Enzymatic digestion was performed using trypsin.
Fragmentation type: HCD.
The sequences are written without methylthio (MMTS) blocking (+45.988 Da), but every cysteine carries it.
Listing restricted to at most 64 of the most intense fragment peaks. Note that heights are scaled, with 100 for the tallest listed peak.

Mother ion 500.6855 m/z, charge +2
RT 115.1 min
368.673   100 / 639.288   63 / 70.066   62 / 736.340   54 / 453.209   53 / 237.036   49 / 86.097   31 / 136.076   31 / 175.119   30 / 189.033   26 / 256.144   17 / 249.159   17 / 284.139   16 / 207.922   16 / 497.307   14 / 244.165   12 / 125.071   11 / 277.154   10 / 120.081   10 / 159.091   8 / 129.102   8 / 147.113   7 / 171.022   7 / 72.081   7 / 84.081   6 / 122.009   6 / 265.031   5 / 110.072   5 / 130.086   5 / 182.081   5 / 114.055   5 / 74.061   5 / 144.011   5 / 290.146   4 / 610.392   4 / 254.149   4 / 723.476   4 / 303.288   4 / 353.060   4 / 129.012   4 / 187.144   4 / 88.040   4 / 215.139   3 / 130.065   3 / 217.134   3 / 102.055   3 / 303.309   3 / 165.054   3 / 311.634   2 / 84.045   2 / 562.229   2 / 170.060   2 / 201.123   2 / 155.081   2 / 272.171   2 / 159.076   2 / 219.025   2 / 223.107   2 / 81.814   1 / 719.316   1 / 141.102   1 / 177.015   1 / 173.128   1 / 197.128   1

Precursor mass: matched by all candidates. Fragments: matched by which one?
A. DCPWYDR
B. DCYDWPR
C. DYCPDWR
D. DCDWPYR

The answer is A, DCPWYDR.

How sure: probable
Explained peaks:
175.12 → y(1)
290.15 → y(2)
453.21 → y(3)
639.29 → y(4)
736.34 → y(5)
368.67 → y(5)++
265.03 → b(2)
311.63 → y(4)-NH3++
719.32 → y(5)-NH3
88.04 → a(1)
237.04 → a(2)
256.14 → int PW-CO
284.14 → int PW
562.23 → int PWYD
70.07 → imm(P)
136.08 → imm(Y)
159.09 → imm(W)